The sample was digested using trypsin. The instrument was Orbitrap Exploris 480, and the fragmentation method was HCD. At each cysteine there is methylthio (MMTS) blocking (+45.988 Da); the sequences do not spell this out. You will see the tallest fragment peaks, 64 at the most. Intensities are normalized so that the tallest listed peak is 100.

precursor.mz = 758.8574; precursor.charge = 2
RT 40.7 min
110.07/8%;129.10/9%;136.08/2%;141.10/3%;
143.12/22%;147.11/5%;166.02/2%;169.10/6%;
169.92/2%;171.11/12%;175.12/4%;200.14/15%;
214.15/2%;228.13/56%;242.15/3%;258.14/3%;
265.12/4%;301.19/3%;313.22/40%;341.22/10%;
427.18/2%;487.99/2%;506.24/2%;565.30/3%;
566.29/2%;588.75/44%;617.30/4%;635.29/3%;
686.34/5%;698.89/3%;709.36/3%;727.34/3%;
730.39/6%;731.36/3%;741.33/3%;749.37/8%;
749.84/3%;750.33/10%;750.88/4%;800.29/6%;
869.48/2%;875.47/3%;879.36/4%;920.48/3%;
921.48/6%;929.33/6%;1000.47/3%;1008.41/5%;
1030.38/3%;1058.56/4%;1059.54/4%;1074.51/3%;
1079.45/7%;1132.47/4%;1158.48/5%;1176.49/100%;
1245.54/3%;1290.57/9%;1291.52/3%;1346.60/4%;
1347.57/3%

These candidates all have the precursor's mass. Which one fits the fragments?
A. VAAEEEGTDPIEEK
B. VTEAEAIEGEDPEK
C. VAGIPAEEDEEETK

Answer: C
Ion types: b and y; matched: 4 for A, 1 for B and 12 for C.

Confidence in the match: 99%
Marked peaks: 147.11: y1 +K | 506.24: y4 +EET | 635.29: y5 +E | 879.36: y7 +ED | 1008.41: y8 +E | 1079.45: y9 +A | 1176.49: y10 +P | 588.75: y10++ | 1346.60: y12 +GI | 171.11: b2 +VA | 228.13: b3 +G | 341.22: b4 +I | 129.10: y1-H2O | 1158.48: y10-H2O | 749.37: b8-H2O | 143.12: a2 | 200.14: a3 | 313.22: a4 | 749.84: precursor-H2O++ | 750.33: precursor-NH3++ | 141.10: int PA-CO | 169.10: int PA | 242.15: int AGI